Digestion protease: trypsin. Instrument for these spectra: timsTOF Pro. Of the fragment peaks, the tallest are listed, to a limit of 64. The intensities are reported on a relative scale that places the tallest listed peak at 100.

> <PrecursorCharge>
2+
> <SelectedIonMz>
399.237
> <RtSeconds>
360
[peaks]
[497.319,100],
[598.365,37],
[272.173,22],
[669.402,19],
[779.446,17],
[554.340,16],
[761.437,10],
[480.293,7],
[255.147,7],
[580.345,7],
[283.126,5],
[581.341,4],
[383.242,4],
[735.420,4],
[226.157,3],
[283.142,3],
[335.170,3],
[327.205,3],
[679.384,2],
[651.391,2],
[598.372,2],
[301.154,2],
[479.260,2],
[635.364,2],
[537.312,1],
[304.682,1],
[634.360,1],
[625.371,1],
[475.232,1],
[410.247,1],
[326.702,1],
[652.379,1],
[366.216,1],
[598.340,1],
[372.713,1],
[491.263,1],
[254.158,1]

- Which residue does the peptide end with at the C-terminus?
  Arginine, i.e. R.

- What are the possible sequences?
  QATPKPR
ID confidence: 0.90

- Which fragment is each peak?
  226.157 -> internal PK, 255.147 -> y2-NH3, 272.173 -> y2, 283.142 -> b3-H2O, 301.154 -> b3, 327.205 -> internal TPK, 383.242 -> y3-NH3, 480.293 -> y4-NH3, 497.319 -> y4, 581.341 -> y5-NH3, 598.365 -> y5, 651.391 -> y6-H2O, 652.379 -> y6-NH3, 669.402 -> y6

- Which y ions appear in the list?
  y2, y4, y5 and y6.

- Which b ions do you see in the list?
  b3.

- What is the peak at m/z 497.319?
  It is y4 at m/z 497.319: the last 4 residues (PKPR), charge 1+.